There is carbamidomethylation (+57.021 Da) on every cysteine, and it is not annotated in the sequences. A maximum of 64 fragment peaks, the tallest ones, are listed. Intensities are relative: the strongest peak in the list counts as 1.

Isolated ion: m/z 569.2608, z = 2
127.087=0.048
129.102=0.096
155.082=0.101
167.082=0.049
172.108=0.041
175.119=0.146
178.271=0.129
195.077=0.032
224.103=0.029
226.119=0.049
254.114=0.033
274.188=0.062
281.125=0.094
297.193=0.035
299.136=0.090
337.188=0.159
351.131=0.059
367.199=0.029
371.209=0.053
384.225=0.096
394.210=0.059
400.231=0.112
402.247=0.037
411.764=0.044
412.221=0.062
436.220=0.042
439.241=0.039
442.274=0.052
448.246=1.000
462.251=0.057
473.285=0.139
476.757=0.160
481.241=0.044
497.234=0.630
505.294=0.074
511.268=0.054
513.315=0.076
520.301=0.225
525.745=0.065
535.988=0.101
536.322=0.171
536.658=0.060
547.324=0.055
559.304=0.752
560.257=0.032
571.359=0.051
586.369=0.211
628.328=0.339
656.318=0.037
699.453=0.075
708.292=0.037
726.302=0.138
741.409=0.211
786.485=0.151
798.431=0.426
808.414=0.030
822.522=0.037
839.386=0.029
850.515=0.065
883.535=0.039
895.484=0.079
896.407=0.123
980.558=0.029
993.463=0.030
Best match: unidentified

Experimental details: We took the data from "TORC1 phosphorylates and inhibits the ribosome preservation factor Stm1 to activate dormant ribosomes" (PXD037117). Species listed for the study: Saccharomyces cerevisiae and Homo sapiens. Sample details: extract: phosphopeptides (Fe(III)-IMAC enrichment). Mass spectrometer: Orbitrap Fusion Lumos.